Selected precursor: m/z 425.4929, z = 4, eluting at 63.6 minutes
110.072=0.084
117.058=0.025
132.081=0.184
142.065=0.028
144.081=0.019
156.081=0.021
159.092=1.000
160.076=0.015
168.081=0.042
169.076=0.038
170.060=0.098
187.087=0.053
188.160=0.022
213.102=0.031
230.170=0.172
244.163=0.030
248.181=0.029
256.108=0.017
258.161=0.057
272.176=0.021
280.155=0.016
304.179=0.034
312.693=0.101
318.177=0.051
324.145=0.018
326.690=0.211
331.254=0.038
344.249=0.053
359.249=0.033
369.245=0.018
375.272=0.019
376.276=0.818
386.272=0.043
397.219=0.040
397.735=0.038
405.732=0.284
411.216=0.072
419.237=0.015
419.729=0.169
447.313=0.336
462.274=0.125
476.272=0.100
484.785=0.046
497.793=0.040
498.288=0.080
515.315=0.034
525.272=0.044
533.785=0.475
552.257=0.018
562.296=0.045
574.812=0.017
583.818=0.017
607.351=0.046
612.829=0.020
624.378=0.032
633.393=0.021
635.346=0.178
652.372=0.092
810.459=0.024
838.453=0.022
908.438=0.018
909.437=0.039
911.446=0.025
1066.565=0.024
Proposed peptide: [+229.1629]-REHWLDWAK[+229.1629]
Estimated probability: 99%
Other possibilities: none
Mods: a TMT 6/10/11-plex tag on the N-terminus and a TMT 6/10/11-plex tag on K9 | Theoretical neutral mass: 1697.9408 Da | Mass error: +1.0 ppm | Order taken from the database: none
Peak assignments: y(1) = 376.276 | y(2) = 447.313 | y(3) = 633.393 | b(1) = 386.272 | b(2) = 515.315 | b(2)++ = 258.161 | b(3) = 652.372 | b(3)++ = 326.690 | b(4) = 838.453 | b(4)++ = 419.729 | b(4)+++ = 280.155 | b(5)++ = 476.272 | b(6) = 1066.565 | b(6)++ = 533.785 | y(1)-NH3 = 359.249 | y(7)-H2O++ = 583.818 | b(2)-NH3 = 498.288 | b(3)-NH3 = 635.346 | b(3)-NH3++ = 318.177 | b(4)-NH3++ = 411.216 | b(6)-NH3++ = 525.272 | a(3) = 624.378 | a(4) = 810.459 | HW internal = 324.145 | HWLD internal = 552.257 | immonium H = 110.072 | immonium W = 159.092 | intact tag = 230.170

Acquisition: The analysed material came from Homo sapiens. Sample conditions: run type: fraction series; material: cells; fraction: 6. For digestion, trypsin was used. Instrument: Q Exactive HF; fragmentation: HCD.